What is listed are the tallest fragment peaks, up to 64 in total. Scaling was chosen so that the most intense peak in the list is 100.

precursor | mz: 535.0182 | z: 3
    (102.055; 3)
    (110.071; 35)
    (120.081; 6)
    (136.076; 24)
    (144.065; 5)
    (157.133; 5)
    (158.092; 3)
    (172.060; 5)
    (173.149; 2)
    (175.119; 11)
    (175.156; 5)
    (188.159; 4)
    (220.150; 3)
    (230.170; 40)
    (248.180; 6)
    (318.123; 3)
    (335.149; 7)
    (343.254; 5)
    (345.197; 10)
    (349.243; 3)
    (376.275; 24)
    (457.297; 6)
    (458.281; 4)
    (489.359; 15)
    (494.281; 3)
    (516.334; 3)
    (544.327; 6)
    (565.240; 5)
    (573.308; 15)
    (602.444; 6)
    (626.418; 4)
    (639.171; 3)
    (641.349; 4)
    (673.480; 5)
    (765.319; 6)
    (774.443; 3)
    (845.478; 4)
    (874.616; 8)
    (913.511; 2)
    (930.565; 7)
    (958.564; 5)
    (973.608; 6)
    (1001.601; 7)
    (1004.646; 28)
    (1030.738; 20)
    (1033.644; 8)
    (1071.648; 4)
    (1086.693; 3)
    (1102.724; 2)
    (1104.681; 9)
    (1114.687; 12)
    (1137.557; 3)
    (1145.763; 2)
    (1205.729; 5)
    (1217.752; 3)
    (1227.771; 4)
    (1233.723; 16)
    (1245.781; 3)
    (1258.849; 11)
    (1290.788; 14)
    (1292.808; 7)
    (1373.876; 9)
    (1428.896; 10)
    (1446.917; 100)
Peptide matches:
#1 [TMT6plex]-DLDK[TMT6plex]ALLK[TMT6plex] | almost certain
Mass error: +0.2 ppm
Explained intensity: 32%
Interpreted peaks:
- tag ion, 230.170
- b1, 345.197
- y1, 376.275
- b2, 458.281
- y2, 489.359
- int(DK[TMT6plex]A), 544.327
- b3, 573.308
- y3, 602.444
- y4, 673.480
- b4, 930.565
- a5, 973.608
- b5, 1001.601
- y5, 1030.738
- a6, 1086.693
- b6, 1114.687
- y6, 1145.763
- b7, 1227.771
- y7, 1258.849

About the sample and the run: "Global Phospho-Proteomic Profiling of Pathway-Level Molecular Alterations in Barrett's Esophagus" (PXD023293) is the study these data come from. The sample under study is from Homo sapiens. Recorded for this sample: material: esophageal biopsy; multiplexed: Barrett's esophagus, paired adjacent normal and non-Barrett's control biopsies. Protein digestion was performed with trypsin. Instrument for these spectra: Q Exactive HF-X. The peak lists were processed by MaxQuant, which moves fragments of known charge to their 1+ m/z.